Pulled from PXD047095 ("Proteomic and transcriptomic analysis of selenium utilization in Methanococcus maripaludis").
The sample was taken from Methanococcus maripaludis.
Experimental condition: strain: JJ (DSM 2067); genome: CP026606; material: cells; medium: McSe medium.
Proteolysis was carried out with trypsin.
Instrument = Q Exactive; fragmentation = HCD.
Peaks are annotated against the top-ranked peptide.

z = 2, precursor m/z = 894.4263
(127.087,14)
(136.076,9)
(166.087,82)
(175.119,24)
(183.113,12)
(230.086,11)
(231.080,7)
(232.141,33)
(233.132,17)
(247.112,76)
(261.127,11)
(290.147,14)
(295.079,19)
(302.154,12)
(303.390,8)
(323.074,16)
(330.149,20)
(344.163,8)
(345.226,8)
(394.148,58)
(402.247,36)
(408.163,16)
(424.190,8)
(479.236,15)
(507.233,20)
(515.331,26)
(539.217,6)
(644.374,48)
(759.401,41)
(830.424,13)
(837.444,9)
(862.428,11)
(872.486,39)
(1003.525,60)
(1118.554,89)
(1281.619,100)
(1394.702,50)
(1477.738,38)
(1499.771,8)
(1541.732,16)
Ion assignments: 175.119 y1, 232.141 y2, 345.226 y3, 402.247 y4, 515.331 y5, 644.374 y6, 759.401 y7, 872.486 y8, 1003.525 y9, 1118.554 y10, 1281.619 y11, 1394.702 y12, 1541.732 y13, 247.112 b2, 394.148 b3, 507.233 b4, 1477.738 y13-CH4SO, 183.113 b2-CH4SO, 330.149 b3-CH4SO, 479.236 a4, 862.428 prec-CH4SO++, 233.132 M[Oxidation]L-CO internal, 261.127 M[Oxidation]L internal, 295.079 M[Oxidation]M[Oxidation] internal, 408.163 M[Oxidation]M[Oxidation]L internal, 424.190 M[Oxidation]LY internal, 539.217 M[Oxidation]LYD internal, 136.076 immonium Y
Sequence: VM[Oxidation]M[Oxidation]LYDMLDELGIGR
Certainty: high
Formula: C76H126N18O25S3
Monoisotopic mass: 1786.8304 Da
Mass error: +4.3 ppm
Source protein: Hydrogenase iron-sulfur subunit (vhcD, A0A2L1C8B3)
Position in protein: 86-100
Protein's organism: Methanococcus maripaludis
Measured neutral mass: 1786.838 Da
Order taken from the database: V1-M2